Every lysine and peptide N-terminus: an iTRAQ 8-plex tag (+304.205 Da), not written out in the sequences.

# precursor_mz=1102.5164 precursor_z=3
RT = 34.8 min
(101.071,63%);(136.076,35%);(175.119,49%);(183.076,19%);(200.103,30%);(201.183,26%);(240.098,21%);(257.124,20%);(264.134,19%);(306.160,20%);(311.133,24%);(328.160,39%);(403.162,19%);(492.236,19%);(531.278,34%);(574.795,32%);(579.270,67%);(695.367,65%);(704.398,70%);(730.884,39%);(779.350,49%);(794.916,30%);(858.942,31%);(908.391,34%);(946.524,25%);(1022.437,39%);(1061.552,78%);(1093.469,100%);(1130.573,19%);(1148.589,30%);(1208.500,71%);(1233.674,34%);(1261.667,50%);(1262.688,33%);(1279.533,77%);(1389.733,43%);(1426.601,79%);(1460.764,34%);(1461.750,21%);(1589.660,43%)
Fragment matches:
175.12  y1
306.16  y2
492.24  y3
579.27  y4
779.35  y6
908.39  y7
1022.44  y8
1093.47  y9
1208.50  y10
1279.53  y11
1426.60  y12
1589.66  y13
704.40  b3
946.52  b5
1061.55  b6
531.28  b6^2
1148.59  b7
574.80  b7^2
1261.67  b8
1389.73  b9
695.37  b9^2
1460.76  b10
730.88  b10^2
794.92  b11^2
858.94  b12^2
1130.57  b7-H2O
1233.67  a8
200.10  QA internal
257.12  QQ internal
328.16  QAQ internal
403.16  ESW internal
101.07  imm Q
136.08  imm Y
Possible identities:
  RQDLEDSLQAQQYFADANEAESWMR (99%)
Share of listed intensity explained: 90%
Cleavages seen: 20 of 24
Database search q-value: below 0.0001
Protein's organism: Acanthochromis polyacanthus
Neutral mass: 3304.527 Da
Stretches of unproven order: R1-D3, L4-E5, A20-E21

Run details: The sample material stems from Acanthochromis polyacanthus. Experimental condition: material: whole brain; time: juvenile, 5 weeks old; extract: protein, tryptic peptides, SCX fractionated; mixed channels: control and elevated CO2 (short-term, long-term, inter-generational) for sensitive and tolerant parental phenotypes. Cleavage enzyme: trypsin. These spectra were measured on Q Exactive HF.